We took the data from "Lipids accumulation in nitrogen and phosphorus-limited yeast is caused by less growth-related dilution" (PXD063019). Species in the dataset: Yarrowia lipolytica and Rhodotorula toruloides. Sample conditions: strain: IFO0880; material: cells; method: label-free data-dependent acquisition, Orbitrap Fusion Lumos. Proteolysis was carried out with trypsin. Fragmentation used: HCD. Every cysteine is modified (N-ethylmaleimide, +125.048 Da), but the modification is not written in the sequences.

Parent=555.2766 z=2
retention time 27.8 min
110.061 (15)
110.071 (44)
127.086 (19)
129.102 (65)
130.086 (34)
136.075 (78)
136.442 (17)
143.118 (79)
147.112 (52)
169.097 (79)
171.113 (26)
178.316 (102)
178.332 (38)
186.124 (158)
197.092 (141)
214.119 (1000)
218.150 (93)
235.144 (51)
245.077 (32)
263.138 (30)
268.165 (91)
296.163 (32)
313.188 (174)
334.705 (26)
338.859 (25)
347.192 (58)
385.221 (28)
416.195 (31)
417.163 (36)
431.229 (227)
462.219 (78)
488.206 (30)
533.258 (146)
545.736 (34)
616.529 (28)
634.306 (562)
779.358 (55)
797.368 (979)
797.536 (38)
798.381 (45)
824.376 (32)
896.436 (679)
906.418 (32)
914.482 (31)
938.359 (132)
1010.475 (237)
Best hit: VNVYTADEAK (confidence 99%)
Chemical formula: C48H76N12O18
Calculated mass: 1108.5401 Da
Mass error: -1.3 ppm
Explained intensity: 79%
Bonds covered: 9 of 9
Measured neutral mass: 1108.539 Da
Identified fragments:
110.061 (15) [none]
110.071 (44) [none]
127.086 (19) [none]
129.102 (65) [y1-18]
130.086 (34) [y1-17]
136.075 (78) [Imm-Y]
136.442 (17) [none]
143.118 (79) [none]
147.112 (52) [y1]
169.097 (79) [none]
171.113 (26) [none]
178.316 (102) [none]
178.332 (38) [none]
186.124 (158) [a2]
197.092 (141) [b2-17]
214.119 (1000) [b2]
218.150 (93) [y2]
235.144 (51) [VY-28 internal]
245.077 (32) [DE internal]
263.138 (30) [VY internal]
268.165 (91) [none]
296.163 (32) [b3-17]
313.188 (174) [b3]
334.705 (26) [none]
338.859 (25) [none]
347.192 (58) [y3]
385.221 (28) [none]
416.195 (31) [none]
417.163 (36) [TADE internal]
431.229 (227) [none]
462.219 (78) [y4]
488.206 (30) [none]
533.258 (146) [y5]
545.736 (34) [none]
616.529 (28) [none]
634.306 (562) [y6]
779.358 (55) [y7-18]
797.368 (979) [y7]
797.536 (38) [none]
798.381 (45) [none]
824.376 (32) [none]
896.436 (679) [y8]
906.418 (32) [none]
914.482 (31) [none]
938.359 (132) [none]
1010.475 (237) [y9]